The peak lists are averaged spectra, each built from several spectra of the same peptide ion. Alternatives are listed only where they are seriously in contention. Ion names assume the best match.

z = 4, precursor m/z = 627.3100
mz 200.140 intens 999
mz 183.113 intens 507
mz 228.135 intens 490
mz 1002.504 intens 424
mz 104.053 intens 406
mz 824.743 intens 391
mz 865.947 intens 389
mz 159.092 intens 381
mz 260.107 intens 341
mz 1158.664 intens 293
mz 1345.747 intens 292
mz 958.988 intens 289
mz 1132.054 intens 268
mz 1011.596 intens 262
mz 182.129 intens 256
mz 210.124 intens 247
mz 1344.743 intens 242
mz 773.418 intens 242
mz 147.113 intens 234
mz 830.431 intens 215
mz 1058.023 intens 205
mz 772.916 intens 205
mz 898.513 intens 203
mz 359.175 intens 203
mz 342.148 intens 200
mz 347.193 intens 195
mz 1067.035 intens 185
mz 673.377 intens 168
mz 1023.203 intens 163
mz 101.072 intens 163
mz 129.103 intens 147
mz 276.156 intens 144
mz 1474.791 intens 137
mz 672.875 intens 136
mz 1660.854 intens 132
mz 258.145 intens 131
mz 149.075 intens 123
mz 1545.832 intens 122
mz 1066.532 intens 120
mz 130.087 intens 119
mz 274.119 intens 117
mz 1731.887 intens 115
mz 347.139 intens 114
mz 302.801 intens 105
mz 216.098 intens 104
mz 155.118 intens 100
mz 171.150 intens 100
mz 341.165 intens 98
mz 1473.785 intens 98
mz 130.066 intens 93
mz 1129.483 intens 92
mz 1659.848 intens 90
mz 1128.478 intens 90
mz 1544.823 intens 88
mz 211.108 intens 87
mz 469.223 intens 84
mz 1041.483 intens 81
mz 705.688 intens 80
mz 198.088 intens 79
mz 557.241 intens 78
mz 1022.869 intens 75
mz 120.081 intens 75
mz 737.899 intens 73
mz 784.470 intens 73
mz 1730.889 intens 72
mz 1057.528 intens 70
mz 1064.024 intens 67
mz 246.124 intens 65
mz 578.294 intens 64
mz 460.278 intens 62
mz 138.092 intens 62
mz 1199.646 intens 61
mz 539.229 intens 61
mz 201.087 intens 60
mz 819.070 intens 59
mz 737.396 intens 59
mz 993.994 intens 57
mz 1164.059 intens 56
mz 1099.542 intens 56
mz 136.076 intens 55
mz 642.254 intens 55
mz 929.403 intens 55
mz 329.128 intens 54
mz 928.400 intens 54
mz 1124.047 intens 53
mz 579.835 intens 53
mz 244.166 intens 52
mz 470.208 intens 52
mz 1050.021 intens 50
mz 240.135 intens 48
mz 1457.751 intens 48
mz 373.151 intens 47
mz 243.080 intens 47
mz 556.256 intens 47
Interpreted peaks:
147.113 → y1
276.156 → y2
347.193 → y3
460.278 → y4
784.470 → y7
898.513 → y8
1011.596 → y9
1158.664 → y10
579.835 → y10(2+)
1344.743 → y11
672.875 → y11(2+)
1473.785 → y12
737.396 → y12(2+)
1544.823 → y13
772.916 → y13(2+)
1659.848 → y14
830.431 → y14(2+)
1730.889 → y15
865.947 → y15(2+)
228.135 → b2
359.175 → b3
129.103 → y1-H2O
130.087 → y1-NH3
258.145 → y2-H2O
210.124 → b2-H2O
211.108 → b2-NH3
341.165 → b3-H2O
342.148 → b3-NH3
469.223 → b4-H2O
470.208 → b4-NH3
556.256 → b5-H2O
557.241 → b5-NH3
101.072 → a1
200.140 → a2
198.088 → QS-H2O internal
201.087 → AE internal
216.098 → QS internal
246.124 → W[Oxidation]A-CO internal
260.107 → MQ internal
274.119 → W[Oxidation]A internal
329.128 → MQS-H2O internal
347.139 → MQS internal
104.053 → imm. M
120.081 → imm. F
159.092 → imm. W
673.377 → y11(2+) iso1
737.899 → y12(2+) iso1
773.418 → y13(2+) iso1
1345.747 → y11 iso1
1474.791 → y12 iso1
1545.832 → y13 iso1
1660.854 → y14 iso1
1731.887 → y15 iso1
Leading candidate: QVMQSW[Oxidation]ADAEWFLNRPALAEK, probability 0.99
Mods: oxidation on W6
Formula: C113H168N30O33S
Matched intensity: 65%
Protein match: Aconitate hydratase B (acnB, P36683)
Location: 145-165
Taxon: Escherichia coli
Stretches of unproven order: Q1-V2, Q4-W6, R15-A17

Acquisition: The sample analysed here came from Escherichia coli. Fragmentation by HCD.